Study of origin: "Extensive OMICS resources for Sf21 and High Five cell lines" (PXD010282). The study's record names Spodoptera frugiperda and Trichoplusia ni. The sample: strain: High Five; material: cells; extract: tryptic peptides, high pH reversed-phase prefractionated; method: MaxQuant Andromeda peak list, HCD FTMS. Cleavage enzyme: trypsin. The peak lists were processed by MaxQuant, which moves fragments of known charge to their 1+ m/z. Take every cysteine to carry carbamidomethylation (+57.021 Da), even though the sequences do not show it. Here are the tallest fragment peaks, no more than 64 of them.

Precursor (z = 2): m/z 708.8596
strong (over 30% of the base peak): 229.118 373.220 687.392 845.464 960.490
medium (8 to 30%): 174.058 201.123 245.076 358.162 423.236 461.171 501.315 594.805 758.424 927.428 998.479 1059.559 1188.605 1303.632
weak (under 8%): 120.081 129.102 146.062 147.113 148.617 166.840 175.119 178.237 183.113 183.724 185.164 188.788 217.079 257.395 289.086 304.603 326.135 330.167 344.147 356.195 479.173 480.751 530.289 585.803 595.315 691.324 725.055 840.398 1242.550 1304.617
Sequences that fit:
* LN[+0.9840]EVDSAWKPTR - 0.99
Chemical formula: C62H97N17O21 | Calculated mass: 1415.7045 Da | Error: +0.1 ppm | Intensity explained: 75% | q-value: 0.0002
Marked peaks: 175.12 -> y1; 373.22 -> y3; 501.32 -> y4; 687.39 -> y5; 845.46 -> y7; 423.24 -> y7(2+); 960.49 -> y8; 480.75 -> y8(2+); 1059.56 -> y9; 1188.61 -> y10; 594.81 -> y10(2+); 1303.63 -> y11; 229.12 -> b2; 358.16 -> b3; 356.20 -> y3-NH3; 585.80 -> y10-H2O(2+); 201.12 -> a2; 330.17 -> a3; 245.08 -> internal N[+0.9840]E; 326.14 -> internal N[+0.9840]EV-H2O; 344.15 -> internal N[+0.9840]EV